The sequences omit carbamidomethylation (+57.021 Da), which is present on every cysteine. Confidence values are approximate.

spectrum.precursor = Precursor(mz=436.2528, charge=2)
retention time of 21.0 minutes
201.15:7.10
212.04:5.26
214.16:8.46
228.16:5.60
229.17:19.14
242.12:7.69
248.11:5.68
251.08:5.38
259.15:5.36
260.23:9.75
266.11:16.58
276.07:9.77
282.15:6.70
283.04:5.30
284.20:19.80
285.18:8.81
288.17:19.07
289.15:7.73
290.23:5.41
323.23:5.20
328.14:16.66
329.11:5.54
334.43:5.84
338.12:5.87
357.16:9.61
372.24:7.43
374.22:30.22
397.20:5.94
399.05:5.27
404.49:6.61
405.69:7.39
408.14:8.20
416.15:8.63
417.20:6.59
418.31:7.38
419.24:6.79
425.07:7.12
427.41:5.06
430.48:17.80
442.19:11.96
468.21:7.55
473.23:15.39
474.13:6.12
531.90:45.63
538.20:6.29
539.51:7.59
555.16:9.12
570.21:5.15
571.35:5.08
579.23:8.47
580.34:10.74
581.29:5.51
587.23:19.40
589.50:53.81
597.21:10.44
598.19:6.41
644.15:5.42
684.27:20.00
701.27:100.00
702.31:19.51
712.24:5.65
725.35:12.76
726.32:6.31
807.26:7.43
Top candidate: AVNNVNLK - confident
Calculated monoisotopic mass: 870.4923 Da
Mass error: -1.5 ppm
Backbone bonds with an ion: 6 of 7
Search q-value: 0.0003
Protein match: Choline transport ATP-binding protein OpuBA (opuBA, Q45460)
Protein's organism: Bacillus subtilis
Order not fixed by the main ion series: A1-V2
Fragment ions:
201.15:7.10 "?"
212.04:5.26 "?"
214.16:8.46 "?"
228.16:5.60 "?"
229.17:19.14 "?"
242.12:7.69 "y2-18"
248.11:5.68 "?"
251.08:5.38 "?"
259.15:5.36 "?"
260.23:9.75 "y2"
266.11:16.58 "?"
276.07:9.77 "?"
282.15:6.70 "?"
283.04:5.30 "?"
284.20:19.80 "?"
285.18:8.81 "?"
288.17:19.07 "?"
289.15:7.73 "?"
290.23:5.41 "?"
323.23:5.20 "?"
328.14:16.66 "?"
329.11:5.54 "?"
334.43:5.84 "?"
338.12:5.87 "?"
357.16:9.61 "y3-17"
372.24:7.43 "?"
374.22:30.22 "y3"
397.20:5.94 "?"
399.05:5.27 "b4"
404.49:6.61 "?"
405.69:7.39 "?"
408.14:8.20 "?"
416.15:8.63 "?"
417.20:6.59 "?"
418.31:7.38 "?"
419.24:6.79 "?"
425.07:7.12 "?"
427.41:5.06 "?"
430.48:17.80 "?"
442.19:11.96 "?"
468.21:7.55 "?"
473.23:15.39 "y4"
474.13:6.12 "y4 isotope"
531.90:45.63 "?"
538.20:6.29 "?"
539.51:7.59 "?"
555.16:9.12 "?"
570.21:5.15 "?"
571.35:5.08 "?"
579.23:8.47 "?"
580.34:10.74 "?"
581.29:5.51 "?"
587.23:19.40 "y5"
589.50:53.81 "?"
597.21:10.44 "?"
598.19:6.41 "?"
644.15:5.42 "?"
684.27:20.00 "y6-17"
701.27:100.00 "y6"
702.31:19.51 "y6 isotope"
712.24:5.65 "?"
725.35:12.76 "b7"
726.32:6.31 "b7 isotope"
807.26:7.43 "?"

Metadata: The biological source of the sample is Bacillus subtilis subsp. subtilis NCIB 3610 = ATCC 6051 = DSM 10. Digestion was done with trypsin. The experiment used HCD for fragmentation. Expect fragment mass errors of up to 0.5 m/z.